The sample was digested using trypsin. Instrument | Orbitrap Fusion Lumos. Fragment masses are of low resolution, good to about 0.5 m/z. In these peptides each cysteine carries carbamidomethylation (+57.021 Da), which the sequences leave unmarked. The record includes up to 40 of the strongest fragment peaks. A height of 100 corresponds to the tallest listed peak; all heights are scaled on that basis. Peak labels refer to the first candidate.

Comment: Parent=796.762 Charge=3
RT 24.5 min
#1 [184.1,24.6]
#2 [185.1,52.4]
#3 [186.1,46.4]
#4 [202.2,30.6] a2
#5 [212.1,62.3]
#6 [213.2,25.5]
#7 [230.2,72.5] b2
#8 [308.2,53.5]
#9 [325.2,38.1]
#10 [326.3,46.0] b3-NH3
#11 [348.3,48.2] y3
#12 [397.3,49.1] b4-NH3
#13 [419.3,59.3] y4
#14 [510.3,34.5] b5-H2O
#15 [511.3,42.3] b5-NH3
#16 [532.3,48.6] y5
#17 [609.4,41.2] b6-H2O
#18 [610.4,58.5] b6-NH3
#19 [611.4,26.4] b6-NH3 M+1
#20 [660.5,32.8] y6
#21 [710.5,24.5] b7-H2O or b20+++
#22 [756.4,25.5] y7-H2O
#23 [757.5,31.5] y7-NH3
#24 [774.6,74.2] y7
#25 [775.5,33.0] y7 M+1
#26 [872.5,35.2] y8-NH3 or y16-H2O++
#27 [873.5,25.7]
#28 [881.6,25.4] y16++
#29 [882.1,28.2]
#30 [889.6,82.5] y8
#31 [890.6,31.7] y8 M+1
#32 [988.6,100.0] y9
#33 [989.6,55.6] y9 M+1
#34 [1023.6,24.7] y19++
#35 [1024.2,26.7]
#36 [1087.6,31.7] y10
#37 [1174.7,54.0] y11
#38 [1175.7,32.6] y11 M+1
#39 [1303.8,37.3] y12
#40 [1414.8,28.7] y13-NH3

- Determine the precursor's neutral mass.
  That works out to 2387.264 Da: (m/z − 1.00728) × 3.

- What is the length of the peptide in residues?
  Peptide length = 22 residues.

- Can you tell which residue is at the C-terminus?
  Lysine [K].

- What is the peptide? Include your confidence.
  - QTIANVTTKQESVVDNKLASNK - 99%

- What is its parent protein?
  Small ribosomal subunit protein uS3c (rps3, A0A218N8I0), residues 417 to 438.